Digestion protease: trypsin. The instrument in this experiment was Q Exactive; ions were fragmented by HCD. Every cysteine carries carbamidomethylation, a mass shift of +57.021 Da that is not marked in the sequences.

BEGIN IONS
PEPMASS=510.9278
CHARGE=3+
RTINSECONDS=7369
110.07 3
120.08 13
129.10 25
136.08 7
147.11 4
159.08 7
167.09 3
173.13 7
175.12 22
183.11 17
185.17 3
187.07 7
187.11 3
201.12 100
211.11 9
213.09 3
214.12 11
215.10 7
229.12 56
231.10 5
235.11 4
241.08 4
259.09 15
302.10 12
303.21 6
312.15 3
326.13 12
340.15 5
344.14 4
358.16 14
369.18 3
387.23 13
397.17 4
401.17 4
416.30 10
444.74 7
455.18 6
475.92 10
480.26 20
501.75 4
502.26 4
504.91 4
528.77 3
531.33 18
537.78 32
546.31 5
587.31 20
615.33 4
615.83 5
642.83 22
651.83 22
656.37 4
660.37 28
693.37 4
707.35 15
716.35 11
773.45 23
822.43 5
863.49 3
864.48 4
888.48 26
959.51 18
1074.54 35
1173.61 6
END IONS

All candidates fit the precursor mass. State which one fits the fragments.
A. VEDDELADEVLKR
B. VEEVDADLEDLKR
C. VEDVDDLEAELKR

B. b and y ions matched in the spectrum: 7 for A, 19 for B and 7 for C.

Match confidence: 0.99
Peak annotations: 175.12 = y1 +R, 303.21 = y2 +K, 416.30 = y3 +L, 531.33 = y4 +D, 660.37 = y5 +E, 773.45 = y6 +L, 387.23 = y6 2+, 888.48 = y7 +D, 444.74 = y7 2+, 959.51 = y8 +A, 480.26 = y8 2+, 1074.54 = y9 +D, 537.78 = y9 2+, 1173.61 = y10 +V, 587.31 = y10 2+, 651.83 = y11 2+ +E, 716.35 = y12 2+ +E, 229.12 = b2 +VE, 358.16 = b3 +E, 528.77 = y9-H2O 2+, 642.83 = y11-H2O 2+, 707.35 = y12-H2O 2+, 211.11 = b2-H2O, 340.15 = b3-H2O, 201.12 = a2, 159.08 = int DA-CO, 187.07 = int DA, 187.11 = int VD-CO, 215.10 = int VD, 231.10 = int EE-CO, 241.08 = int EE-H2O, 259.09 = int EE, 302.10 = int DAD, 326.13 = int EVD-H2O, 344.14 = int EVD, 401.17 = int VDAD